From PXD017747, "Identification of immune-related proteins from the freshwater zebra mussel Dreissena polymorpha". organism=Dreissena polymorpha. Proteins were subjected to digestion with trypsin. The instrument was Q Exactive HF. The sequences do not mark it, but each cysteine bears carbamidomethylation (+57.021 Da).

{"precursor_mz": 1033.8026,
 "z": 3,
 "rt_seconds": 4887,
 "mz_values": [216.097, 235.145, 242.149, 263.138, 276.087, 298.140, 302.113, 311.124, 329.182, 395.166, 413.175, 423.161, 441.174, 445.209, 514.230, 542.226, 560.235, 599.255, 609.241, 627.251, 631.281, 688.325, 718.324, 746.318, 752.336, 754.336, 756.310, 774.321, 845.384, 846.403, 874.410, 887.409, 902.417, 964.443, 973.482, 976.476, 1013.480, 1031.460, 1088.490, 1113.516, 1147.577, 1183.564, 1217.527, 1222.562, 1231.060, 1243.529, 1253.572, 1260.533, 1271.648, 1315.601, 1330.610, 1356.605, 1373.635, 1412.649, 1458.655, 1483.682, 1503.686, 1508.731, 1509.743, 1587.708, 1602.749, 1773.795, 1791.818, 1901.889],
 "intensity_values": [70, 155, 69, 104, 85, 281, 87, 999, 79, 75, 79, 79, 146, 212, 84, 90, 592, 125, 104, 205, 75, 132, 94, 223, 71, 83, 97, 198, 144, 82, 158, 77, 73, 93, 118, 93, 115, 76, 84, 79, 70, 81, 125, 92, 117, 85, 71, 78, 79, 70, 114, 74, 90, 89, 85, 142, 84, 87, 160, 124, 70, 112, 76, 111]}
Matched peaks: no ion series assigned
Putative peptide: no confident match